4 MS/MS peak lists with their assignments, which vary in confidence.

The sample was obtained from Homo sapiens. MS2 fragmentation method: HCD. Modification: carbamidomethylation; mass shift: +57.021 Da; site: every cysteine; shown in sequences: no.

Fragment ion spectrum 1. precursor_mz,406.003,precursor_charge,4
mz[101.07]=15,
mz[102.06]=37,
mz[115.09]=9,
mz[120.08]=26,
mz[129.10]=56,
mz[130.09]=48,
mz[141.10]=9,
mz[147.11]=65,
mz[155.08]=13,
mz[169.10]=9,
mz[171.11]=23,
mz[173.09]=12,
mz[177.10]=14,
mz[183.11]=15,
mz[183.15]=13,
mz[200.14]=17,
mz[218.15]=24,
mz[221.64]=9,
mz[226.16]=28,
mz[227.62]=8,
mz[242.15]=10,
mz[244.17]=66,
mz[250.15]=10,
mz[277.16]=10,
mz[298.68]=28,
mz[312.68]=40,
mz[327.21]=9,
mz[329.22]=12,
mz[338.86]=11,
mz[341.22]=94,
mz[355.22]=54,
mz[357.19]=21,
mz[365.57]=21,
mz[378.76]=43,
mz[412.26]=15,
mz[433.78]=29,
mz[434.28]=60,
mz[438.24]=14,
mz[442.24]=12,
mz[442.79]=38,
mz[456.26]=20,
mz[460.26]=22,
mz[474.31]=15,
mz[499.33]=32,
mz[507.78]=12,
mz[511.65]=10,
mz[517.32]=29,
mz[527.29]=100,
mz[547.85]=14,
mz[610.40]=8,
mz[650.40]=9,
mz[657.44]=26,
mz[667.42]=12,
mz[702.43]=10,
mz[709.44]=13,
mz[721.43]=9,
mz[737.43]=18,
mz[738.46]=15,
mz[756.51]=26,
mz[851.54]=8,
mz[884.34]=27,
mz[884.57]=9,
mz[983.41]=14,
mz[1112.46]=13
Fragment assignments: 101.07 Q immonium, 102.06 E immonium, 129.10 y1-H2O, 130.09 y1-NH3, 147.11 y1, 155.08 internal GP, 171.11 internal LG, 173.09 a2, 200.14 y2-H2O, 218.15 y2, 242.15 internal LQ, 312.68 b6++, 327.21 internal RLG, 329.22 y6++, 341.22 internal LQV, 357.19 b3, 365.57 y10+++, 378.76 y7++, 412.26 internal LQVA, 434.28 y8-NH3++, 442.79 y8++, 456.26 internal ERLG, 474.31 y13+++, 499.33 y9++, 517.32 y14+++, 527.29 b5, 547.85 y10++, 657.44 y6, 702.43 b13++, 709.44 a7, 737.43 b7, 756.51 y7, 884.57 y8
Match: AERLGPLQVARVLAK
Conf.: 99%
Source protein: Electron transfer flavoprotein subunit beta (ETFB, P38117) | Residues the ladder does not order: L4-G5, A10-L13

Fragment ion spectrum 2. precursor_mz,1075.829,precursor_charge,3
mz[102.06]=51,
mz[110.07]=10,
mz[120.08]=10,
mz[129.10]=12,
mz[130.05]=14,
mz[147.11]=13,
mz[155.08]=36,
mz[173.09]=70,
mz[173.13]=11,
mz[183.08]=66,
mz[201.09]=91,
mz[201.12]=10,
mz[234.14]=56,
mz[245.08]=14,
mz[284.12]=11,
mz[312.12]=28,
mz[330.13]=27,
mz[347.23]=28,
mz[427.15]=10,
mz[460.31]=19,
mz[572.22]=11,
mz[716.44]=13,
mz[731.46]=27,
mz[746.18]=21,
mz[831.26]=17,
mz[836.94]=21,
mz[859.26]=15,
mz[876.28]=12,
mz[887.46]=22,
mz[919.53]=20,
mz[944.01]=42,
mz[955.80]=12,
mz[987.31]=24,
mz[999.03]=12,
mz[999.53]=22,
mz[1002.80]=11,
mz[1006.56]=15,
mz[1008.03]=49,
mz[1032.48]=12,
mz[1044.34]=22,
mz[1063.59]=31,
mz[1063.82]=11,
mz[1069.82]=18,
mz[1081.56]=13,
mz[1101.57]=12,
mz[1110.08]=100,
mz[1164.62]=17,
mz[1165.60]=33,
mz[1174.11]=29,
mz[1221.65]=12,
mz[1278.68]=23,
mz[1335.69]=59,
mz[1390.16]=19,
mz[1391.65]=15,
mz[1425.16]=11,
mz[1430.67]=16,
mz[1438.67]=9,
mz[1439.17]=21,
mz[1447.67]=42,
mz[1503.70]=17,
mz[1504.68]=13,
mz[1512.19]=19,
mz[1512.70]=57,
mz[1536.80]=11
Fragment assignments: 102.06 E immonium, 110.07 H immonium, 120.08 F immonium, 129.10 y1-H2O, 147.11 y1, 173.13 internal SL-CO, 201.12 internal SL, 234.14 y2, 347.23 y3, 460.31 y4, 731.46 y7, 836.94 y18++, 887.46 y19++, 919.53 y9, 944.01 y20++, 999.03 y21-H2O++, 999.53 y21-NH3++, 1006.56 y10, 1008.03 y21++, 1063.59 y11, 1069.82 precursor-H2O+++, 1081.56 y22++, 1101.57 y23-NH3++, 1110.08 y23++, 1164.62 y12, 1165.60 y24-NH3++, 1174.11 y24++, 1221.65 y13, 1278.68 y14, 1335.69 y15
Match: [+43.0058]-AESCDCLQGFQLTHSLGGGTGSGMGTLLISK
Conf.: 45%
Could also be: [+43.0058]-AESCDCLQGFQLTHSLGGGTGSGMGTLLLSK 45%

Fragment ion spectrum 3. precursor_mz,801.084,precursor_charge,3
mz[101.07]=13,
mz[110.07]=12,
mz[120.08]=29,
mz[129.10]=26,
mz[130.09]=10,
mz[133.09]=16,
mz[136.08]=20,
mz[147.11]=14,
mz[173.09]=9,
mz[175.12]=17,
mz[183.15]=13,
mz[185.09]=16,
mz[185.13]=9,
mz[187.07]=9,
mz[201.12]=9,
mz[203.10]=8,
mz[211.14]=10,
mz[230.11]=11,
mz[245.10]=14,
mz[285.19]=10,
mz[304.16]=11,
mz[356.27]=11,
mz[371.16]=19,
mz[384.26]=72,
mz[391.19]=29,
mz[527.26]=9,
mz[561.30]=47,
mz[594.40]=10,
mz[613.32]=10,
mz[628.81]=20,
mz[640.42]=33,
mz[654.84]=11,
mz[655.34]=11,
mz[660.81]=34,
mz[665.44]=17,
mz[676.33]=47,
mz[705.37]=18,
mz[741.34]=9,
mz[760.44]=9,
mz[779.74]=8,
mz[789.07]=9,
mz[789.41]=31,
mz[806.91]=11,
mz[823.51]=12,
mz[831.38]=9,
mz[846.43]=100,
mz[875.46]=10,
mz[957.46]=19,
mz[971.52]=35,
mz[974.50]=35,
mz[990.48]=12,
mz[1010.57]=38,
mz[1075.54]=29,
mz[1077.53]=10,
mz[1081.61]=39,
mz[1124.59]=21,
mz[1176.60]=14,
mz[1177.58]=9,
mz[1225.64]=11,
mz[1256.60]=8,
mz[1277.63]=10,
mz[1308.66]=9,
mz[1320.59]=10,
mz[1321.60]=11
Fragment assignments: 101.07 Q immonium, 175.12 y1, 183.15 internal PL-CO, 185.09 internal TT-H2O, 185.13 internal LA, 187.07 internal GE, 201.12 internal LS, 203.10 internal TT, 211.14 internal PL, 230.11 internal TQ, 285.19 b3, 304.16 y2, 356.27 a4, 384.26 b4, 391.19 y3, 561.30 y5, 594.40 b6, 613.32 b13++, 654.84 b14-H2O++, 655.34 b14-NH3++, 665.44 b7, 676.33 y6, 705.37 b15-H2O++, 789.41 y7, 806.91 b17++, 823.51 b9, 831.38 y16-H2O++, 846.43 y8, 957.46 y9-NH3, 974.50 y9, 1075.54 y10, 1124.59 b12, 1176.60 y11, 1225.64 b13, 1277.63 y12, 1308.66 b14-H2O
Match: KGVVPLAGTDGETTTQGLDGLSER
Conf.: 99%
Source protein: Fructose-bisphosphate aldolase C (ALDOC, P09972) | Residues the ladder does not order: K1-V3, P5-L6, G8-T9, D10-E12, G20-L21

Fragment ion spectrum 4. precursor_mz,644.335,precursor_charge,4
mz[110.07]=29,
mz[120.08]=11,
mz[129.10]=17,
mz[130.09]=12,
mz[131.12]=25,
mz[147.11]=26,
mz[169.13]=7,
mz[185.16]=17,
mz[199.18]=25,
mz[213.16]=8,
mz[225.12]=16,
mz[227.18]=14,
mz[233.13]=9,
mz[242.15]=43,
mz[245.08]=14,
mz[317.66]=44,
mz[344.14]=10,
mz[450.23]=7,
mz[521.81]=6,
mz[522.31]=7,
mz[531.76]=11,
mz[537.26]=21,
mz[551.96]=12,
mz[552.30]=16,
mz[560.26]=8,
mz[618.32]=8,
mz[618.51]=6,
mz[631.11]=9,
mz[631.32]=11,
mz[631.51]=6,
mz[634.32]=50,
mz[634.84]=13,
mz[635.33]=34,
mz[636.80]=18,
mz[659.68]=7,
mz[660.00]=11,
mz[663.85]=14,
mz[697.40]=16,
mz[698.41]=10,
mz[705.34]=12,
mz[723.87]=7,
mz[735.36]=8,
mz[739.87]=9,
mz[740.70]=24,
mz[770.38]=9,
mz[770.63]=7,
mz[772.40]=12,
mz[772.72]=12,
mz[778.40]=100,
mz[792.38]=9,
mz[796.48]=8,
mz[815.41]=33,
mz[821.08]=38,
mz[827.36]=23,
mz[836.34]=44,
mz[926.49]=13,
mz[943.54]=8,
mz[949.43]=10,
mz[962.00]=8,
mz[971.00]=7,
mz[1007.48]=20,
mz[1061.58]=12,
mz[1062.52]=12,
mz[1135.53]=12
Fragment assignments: 110.07 H immonium, 225.12 b2-NH3, 242.15 b2, 317.66 y6++, 450.23 y4, 537.26 y5, 634.32 y6, 636.80 y13++, 659.68 y20+++, 740.70 y22+++, 778.40 y23+++, 792.38 y8, 821.08 y24+++, 926.49 b18-H2O++, 962.00 b19-H2O++, 971.00 b19++, 1007.48 y11, 1135.53 y12
Match: IQLQDAGRLAVHHQGSASAPSTSRS
Conf.: 99%
Source protein: Mitochondrial glutamate carrier 2 (SLC25A18, Q9H1K4) | Residues the ladder does not order: Q4-D5, A6-H12, G15-A17, S18-A19, T22-S25